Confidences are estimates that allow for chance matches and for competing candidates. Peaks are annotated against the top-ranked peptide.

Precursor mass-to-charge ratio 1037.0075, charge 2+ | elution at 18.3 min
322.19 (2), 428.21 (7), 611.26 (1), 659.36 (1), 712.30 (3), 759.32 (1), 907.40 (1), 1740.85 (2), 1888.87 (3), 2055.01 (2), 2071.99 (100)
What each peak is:
y6	659.36
y16	1888.87
b3 +LAH	322.19
b5 +C[Carbamidomethyl]E	611.26
b6 +T	712.30
b16++	907.40
Match: LAHC[Carbamidomethyl]ETPLSEEFGENVLK
P(correct): 90%
Alternative assignments: -
Modified residues: carbamidomethylation on C4; Theoretical neutral mass: 2071.9885 Da; Precursor error: +5.8 ppm; Intensity explained: 10%; Cleavages seen: 6 of 17; Protein match: Terpene cyclase/mutase family protein (Amuc_1123, B2UR64); Position in protein: 204-221; Taxon: Akkermansia muciniphila; Neutral mass: 2072.000 Da; Peptide ends: one end was not made by the enzyme

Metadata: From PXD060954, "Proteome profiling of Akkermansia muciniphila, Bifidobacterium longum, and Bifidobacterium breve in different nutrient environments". The biological material was derived from Akkermansia muciniphila ATCC BAA-835. Conditions of this sample: strain: ATCC BAA-835; treatment: monoculture; medium: BHI base medium; material: cell pellet; time: 24 h. The protein sample was treated with trypsin for digestion. Acquired on timsTOF Pro.